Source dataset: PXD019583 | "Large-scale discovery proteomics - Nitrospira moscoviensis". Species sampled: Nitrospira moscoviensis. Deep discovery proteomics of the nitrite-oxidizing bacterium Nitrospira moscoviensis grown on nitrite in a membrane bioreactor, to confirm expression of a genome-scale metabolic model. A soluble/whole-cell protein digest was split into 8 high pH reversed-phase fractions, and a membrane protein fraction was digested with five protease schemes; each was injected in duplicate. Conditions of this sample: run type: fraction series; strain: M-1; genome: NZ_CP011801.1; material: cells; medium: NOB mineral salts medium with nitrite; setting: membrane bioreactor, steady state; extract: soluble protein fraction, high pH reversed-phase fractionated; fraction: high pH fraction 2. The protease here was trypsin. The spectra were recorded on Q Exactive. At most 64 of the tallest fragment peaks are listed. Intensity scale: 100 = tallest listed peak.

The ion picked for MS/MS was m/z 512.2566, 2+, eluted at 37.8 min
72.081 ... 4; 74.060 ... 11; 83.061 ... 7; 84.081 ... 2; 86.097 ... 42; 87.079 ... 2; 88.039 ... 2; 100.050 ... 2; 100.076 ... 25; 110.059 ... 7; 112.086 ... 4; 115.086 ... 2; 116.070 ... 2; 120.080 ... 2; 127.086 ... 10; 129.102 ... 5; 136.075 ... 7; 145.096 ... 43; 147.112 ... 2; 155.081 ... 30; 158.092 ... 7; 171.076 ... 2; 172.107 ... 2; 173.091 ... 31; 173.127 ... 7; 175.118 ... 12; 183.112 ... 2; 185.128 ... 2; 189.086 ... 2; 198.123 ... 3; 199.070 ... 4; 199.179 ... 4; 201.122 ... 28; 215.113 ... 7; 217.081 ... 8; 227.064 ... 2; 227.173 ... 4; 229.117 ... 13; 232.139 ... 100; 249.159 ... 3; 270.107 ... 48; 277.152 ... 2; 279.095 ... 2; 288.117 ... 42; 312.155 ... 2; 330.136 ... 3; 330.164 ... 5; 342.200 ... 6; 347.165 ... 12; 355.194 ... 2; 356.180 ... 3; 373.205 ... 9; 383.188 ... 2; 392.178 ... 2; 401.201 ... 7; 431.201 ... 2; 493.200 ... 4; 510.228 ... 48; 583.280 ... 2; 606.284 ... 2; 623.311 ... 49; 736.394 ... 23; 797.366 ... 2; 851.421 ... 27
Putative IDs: {"ATDLLYDGR": "secure, 99%"}
Mods: none; Molecular formula: C44H70N12O16; Monoisotopic mass: 1022.5033 Da; Error: -4.5 ppm; Explained intensity: 86%; Backbone bonds with an ion: 7 of 8; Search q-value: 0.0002; Organism: Nitrospira moscoviensis
Fragment assignments:
175.118 y1
232.139 y2
347.165 y3
510.228 y4
623.311 y5
312.155 y5²⁺
736.394 y6
851.421 y7
173.091 b2
288.117 b3
401.201 b4
158.092 y1-NH3
215.113 y2-NH3
330.136 y3-NH3
493.200 y4-NH3
606.284 y5-NH3
155.081 b2-H2O
270.107 b3-H2O
383.188 b4-H2O
145.096 a2
373.205 a4
189.086 int(TD-CO)
199.070 int(TD-H2O)
199.179 int(LL-CO)
201.122 int(DL-CO)
217.081 int(TD)
227.173 int(LL)
229.117 int(DL)
249.159 int(LY-CO)
277.152 int(LY)
279.095 int(YD)
330.164 int(TDL)
342.200 int(DLL)
392.178 int(LYD)
74.060 imm. T
86.097 imm. L/I
88.039 imm. D
112.086 imm. R-NH3
136.075 imm. Y